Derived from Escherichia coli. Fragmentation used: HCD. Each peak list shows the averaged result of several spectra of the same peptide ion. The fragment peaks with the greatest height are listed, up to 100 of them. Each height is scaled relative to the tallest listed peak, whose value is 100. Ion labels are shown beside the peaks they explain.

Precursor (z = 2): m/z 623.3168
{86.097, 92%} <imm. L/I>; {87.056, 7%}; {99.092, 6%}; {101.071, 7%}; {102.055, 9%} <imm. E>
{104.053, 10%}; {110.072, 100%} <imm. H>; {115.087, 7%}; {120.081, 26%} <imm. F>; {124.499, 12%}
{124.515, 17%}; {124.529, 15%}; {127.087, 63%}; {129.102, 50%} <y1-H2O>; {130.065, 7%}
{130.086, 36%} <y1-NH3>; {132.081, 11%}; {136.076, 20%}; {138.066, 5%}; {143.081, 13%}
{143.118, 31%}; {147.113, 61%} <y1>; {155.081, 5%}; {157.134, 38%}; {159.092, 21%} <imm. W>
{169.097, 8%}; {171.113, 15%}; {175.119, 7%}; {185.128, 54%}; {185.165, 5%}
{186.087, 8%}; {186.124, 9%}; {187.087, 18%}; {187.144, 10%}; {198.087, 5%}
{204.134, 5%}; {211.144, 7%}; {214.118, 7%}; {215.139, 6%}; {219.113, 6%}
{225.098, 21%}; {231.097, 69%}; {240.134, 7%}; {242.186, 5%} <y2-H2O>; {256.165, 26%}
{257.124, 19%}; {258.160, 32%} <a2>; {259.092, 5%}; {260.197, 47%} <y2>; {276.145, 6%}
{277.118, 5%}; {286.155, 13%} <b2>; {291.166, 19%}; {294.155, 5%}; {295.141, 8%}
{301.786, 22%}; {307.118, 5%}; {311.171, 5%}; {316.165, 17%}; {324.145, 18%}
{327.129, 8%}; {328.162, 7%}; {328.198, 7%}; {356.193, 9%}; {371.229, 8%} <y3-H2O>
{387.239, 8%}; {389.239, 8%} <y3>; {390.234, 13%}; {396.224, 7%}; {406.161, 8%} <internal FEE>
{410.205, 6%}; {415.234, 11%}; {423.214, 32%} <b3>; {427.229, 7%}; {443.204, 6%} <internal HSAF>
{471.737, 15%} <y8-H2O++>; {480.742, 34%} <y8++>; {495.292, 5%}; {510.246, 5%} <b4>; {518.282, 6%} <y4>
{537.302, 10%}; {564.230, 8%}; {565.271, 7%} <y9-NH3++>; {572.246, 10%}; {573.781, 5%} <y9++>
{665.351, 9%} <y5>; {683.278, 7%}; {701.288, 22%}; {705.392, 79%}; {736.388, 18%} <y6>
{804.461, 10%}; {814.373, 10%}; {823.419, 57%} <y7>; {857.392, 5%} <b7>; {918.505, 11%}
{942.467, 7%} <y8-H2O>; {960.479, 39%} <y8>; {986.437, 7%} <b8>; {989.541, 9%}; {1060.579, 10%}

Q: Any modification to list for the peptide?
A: None to report.

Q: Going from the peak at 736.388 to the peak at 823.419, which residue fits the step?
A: For a gap of 87.031, the match is serine (S), with residue mass 87.032.

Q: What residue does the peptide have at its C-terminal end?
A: Lysine, i.e. K.

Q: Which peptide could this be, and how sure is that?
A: VWHSAFEELK
Reliability: almost certain

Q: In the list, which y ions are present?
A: y1, y2, y3, y4, y5, y6, y7, y8 and y9.

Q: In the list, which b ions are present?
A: b2, b3, b4, b7 and b8.

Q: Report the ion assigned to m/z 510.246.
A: m/z: 510.246 | Ion: b4 | Description: the first 4 residues (VWHS), charge 1+